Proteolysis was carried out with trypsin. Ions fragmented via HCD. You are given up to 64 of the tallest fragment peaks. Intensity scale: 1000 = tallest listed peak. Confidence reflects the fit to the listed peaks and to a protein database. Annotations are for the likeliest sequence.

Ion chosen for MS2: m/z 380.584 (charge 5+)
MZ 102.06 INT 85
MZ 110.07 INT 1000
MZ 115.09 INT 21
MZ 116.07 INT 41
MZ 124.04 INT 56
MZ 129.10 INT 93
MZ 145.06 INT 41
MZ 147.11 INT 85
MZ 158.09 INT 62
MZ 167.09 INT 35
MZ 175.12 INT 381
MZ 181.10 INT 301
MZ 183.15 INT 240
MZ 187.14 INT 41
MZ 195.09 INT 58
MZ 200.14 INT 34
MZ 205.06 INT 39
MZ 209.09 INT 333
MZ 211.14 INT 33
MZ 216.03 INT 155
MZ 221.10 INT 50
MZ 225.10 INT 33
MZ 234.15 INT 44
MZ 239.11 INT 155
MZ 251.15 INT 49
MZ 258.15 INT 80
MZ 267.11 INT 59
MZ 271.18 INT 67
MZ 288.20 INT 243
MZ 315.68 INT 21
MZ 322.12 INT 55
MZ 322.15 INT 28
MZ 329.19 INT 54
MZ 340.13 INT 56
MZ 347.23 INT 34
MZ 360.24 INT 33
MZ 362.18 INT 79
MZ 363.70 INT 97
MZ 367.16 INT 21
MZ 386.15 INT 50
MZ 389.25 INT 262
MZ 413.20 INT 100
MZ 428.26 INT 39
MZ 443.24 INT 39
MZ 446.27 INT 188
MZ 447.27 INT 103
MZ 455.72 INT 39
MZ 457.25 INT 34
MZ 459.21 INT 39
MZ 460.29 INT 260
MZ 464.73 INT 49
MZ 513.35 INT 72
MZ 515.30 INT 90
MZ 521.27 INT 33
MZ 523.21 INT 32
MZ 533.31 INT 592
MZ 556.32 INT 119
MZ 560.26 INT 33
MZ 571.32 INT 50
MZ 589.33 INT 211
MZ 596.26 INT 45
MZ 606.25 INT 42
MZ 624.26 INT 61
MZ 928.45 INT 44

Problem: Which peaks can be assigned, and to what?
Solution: 110.07 Imm-H | 175.12 y_1 | 389.25 y_3 | 460.29 y_4 | 288.20 y_2 | 183.15 int(PI-CO) | 589.33 y_5 | 239.11 b_2 | 413.20 int(PISD) | 363.70 y_6++ | 102.06 Imm-E | 271.18 y_2-NH3 | 158.09 y_1-NH3 | 624.26 b_5 | 267.11 int(HE) | 340.13 int(SDH) | 322.12 int(SDH-H2O) | 221.10 b_2-H2O | 571.32 y_5-H2O | 386.15 b_3 | 464.73 y_8++ | 596.26 a_5 | 928.45 y_8 | 606.25 b_5-H2O | 455.72 y_8-H2O++ | 560.26 b_5-CH4SO | 521.27 y_9++ | 211.14 int(PI) | 523.21 int(HM(+15.99)TH) | 322.15 b_3-CH4SO

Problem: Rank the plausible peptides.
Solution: THM(+15.99)THHPISDHEATLR
Confidence in the match: 99%
Other possibilities: none found

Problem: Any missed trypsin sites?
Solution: None present.

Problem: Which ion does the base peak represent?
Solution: The ion at m/z 110.07 is Imm-H, corresponding to the immonium ion of histidine.

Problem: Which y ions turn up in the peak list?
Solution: y1, y2, y3, y4, y5, y6, y8 and y9.

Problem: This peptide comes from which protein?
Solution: HLA class I histocompatibility antigen, A alpha chain (HLA-A, P04439, Homo sapiens), residues 211 to 226; number of other genes with the same peptide: 1.